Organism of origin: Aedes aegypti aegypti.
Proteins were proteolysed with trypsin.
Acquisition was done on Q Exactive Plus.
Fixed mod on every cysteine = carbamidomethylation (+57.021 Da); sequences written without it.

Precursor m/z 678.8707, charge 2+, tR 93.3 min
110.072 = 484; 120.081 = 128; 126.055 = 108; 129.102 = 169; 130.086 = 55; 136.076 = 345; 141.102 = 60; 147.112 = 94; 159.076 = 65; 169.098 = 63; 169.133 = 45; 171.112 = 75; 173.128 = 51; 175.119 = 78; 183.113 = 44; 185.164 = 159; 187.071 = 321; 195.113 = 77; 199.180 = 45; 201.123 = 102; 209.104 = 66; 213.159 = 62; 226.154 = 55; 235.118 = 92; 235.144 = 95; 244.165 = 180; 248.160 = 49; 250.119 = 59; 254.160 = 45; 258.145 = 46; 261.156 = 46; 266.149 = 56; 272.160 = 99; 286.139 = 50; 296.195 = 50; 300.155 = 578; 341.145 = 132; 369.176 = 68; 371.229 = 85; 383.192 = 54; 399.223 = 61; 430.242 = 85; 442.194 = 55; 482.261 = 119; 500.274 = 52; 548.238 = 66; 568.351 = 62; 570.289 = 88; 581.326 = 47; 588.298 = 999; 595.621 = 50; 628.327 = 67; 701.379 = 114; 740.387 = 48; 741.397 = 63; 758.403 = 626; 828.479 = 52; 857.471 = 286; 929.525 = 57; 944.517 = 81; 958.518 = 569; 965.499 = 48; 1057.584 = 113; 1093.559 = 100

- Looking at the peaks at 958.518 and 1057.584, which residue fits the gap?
  The gap comes to 99.066. The residue that fits is valine (V), residue mass 99.068.

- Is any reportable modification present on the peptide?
  No reportable modification.

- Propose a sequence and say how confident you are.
  GELVTVGLPGGETK
Conf.: 99%

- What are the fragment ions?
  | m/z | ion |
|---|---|
| 129.102 | y1-H2O+ |
| 130.086 | y1-NH3+ |
| 147.112 | y1+ |
| 159.076 | a2+ |
| 171.112 | internal GL |
| 173.128 | internal VT-CO |
| 183.113 | internal VT-H2O |
| 185.164 | internal LV-CO |
| 187.071 | b2+ |
| 201.123 | internal VT |
| 213.159 | internal LV |
| 248.160 | y2+ |
| 258.145 | internal TVG |
| 272.160 | a3+ |
| 300.155 | b3+ |
| 341.145 | internal PGGE |
| 371.229 | a4+ |
| 399.223 | b4+ |
| 442.194 | internal PGGET |
| 482.261 | b5-H2O+ |
| 500.274 | b5+ |
| 570.289 | y6-H2O+ |
| 581.326 | b6-H2O+ |
| 588.298 | y6+ |
| 701.379 | y7+ |
| 740.387 | y8-H2O+ |
| 758.403 | y8+ |
| 857.471 | y9+ |
| 958.518 | y10+ |
| 1057.584 | y11+ |